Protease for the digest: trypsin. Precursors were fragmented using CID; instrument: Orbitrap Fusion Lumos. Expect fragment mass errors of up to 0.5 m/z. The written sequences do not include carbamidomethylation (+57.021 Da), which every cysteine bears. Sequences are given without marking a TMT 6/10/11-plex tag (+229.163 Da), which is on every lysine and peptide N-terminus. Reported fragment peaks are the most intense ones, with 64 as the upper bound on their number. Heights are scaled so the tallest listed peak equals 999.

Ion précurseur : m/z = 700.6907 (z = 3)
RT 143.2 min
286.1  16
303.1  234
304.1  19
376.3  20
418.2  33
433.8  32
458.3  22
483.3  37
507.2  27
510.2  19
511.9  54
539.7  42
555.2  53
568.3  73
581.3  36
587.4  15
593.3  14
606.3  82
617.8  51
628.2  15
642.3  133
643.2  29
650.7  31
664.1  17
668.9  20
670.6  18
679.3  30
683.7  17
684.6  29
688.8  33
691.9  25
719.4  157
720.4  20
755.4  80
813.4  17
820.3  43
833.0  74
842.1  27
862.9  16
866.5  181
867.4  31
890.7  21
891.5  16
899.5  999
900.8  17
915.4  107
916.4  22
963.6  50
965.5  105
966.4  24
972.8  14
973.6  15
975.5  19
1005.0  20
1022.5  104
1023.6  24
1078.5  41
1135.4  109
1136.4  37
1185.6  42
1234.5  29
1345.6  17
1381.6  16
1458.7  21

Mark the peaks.
303.1 y2
418.2 y3
555.2 y4
642.3 y5
755.4 y6
915.4 y7
458.3 y7++
1078.5 y8
539.7 y8++
1135.4 y9
568.3 y9++
1234.5 y10
617.8 y10++
1381.6 y11
507.2 b2
606.3 b3
719.4 b4
866.5 b5
965.5 b6
1022.5 b7
511.9 b7++
1185.6 b8
1345.6 b9
1458.7 b10
842.1 b12++
899.5 b13++
963.6 b14++
833.0 b12-H2O++
643.2 y5 13C
720.4 b4 13C
867.4 b5 13C
916.4 y7 13C
966.4 b6 13C
1023.6 b7 13C
1136.4 y9 13C

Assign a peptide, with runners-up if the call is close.
* YNVLFVGYCLSHDQR, confident, 99%

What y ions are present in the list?
y2, y3, y4, y5, y6, y7, y8, y9, y10 and y11.

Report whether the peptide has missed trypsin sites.
No site was missed.

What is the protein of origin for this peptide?
Mediator of RNA polymerase II transcription subunit 13 (MED13, Q9UHV7), residues 1787 to 1801; it is shared, with other genes numbering 1.

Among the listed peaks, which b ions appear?
b2, b3, b4, b5, b6, b7, b8, b9, b10, b12, b13 and b14.